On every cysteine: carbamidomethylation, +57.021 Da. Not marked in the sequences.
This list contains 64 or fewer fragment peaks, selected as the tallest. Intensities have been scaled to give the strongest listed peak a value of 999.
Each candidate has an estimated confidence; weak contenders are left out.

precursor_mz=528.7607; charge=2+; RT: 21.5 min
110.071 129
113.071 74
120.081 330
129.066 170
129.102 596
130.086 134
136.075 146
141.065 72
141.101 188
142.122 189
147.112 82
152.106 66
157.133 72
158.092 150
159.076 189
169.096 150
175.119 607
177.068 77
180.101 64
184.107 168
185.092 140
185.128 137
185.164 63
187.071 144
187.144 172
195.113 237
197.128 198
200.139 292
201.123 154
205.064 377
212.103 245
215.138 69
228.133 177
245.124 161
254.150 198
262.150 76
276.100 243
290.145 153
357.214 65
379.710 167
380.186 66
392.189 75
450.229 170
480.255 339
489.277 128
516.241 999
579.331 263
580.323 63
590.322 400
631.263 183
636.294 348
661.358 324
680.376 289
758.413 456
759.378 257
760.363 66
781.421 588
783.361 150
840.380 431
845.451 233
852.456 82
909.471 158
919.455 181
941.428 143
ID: M(ox)GATTVAFSR
Match probability: 0.99
Formula: C44H73N13O15S; Bond coverage: 8 of 9; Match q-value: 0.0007; Residues whose order the peaks leave open: A7-F8
Marked peaks:
110.071 129 n/a
113.071 74 n/a
120.081 330 F immonium
129.066 170 n/a
129.102 596 n/a
130.086 134 n/a
136.075 146 n/a
141.065 72 b2-CH4SO
141.101 188 n/a
142.122 189 n/a
147.112 82 n/a
152.106 66 n/a
157.133 72 n/a
158.092 150 y1-NH3
159.076 189 n/a
169.096 150 n/a
175.119 607 y1
177.068 77 a2
180.101 64 n/a
184.107 168 n/a
185.092 140 n/a
185.128 137 n/a
185.164 63 n/a
187.071 144 n/a
187.144 172 n/a
195.113 237 n/a
197.128 198 n/a
200.139 292 n/a
201.123 154 n/a
205.064 377 b2
212.103 245 b3-CH4SO
215.138 69 n/a
228.133 177 n/a
245.124 161 y2-NH3
254.150 198 n/a
262.150 76 y2
276.100 243 b3
290.145 153 n/a
357.214 65 n/a
379.710 167 n/a
380.186 66 n/a
392.189 75 y3-NH3
450.229 170 n/a
480.255 339 y4
489.277 128 n/a
516.241 999 n/a
579.331 263 y5
580.323 63 n/a
590.322 400 n/a
631.263 183 n/a
636.294 348 n/a
661.358 324 n/a
680.376 289 y6
758.413 456 n/a
759.378 257 n/a
760.363 66 n/a
781.421 588 y7
783.361 150 n/a
840.380 431 n/a
845.451 233 n/a
852.456 82 y8
909.471 158 y9
919.455 181 n/a
941.428 143 n/a

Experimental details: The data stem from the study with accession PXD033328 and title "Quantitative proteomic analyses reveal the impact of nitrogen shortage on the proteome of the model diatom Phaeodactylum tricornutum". Sample species: Phaeodactylum tricornutum. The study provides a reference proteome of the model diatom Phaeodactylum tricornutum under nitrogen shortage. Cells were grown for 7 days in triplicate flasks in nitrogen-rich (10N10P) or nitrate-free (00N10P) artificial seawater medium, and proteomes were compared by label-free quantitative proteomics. 20 µg protein stacked in NuPAGE gel, in-gel trypsin digestion, tip-based strong cation exchange into 4 fractions, C18 desalting; nanoLC (Reprosil C18, 140 min gradient) on Q Exactive HF, data-dependent MS/MS. Sample conditions: strain: Pt1 CCMP2561; material: cells; time: 7 days. Digestion was done with trypsin. Spectra were recorded on Q Exactive HF using HCD fragmentation.